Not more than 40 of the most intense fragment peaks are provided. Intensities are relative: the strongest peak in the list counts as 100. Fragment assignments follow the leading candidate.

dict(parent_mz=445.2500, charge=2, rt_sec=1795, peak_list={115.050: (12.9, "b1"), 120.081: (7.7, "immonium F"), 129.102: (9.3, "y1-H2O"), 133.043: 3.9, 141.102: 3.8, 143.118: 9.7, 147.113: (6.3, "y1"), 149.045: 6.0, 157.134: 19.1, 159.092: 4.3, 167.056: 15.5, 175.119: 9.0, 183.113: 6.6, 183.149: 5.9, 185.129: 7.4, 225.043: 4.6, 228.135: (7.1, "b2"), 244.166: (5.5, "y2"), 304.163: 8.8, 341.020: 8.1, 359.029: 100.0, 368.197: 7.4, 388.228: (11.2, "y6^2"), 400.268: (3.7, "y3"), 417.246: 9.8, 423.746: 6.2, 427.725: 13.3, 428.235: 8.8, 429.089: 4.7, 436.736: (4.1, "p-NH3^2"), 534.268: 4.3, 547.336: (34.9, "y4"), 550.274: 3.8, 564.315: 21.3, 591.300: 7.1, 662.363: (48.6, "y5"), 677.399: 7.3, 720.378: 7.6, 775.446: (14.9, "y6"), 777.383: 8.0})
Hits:
1) [Carbamyl]-ALDFRPK (75%)
Observed mass: 888.485 Da

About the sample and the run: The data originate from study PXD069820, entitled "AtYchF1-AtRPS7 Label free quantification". Source organism: Arabidopsis thaliana. Sample conditions: material: whole seedlings; time: 11 days old. Enzyme used for proteolysis: trypsin. Acquisition: HCD on Orbitrap Fusion Lumos.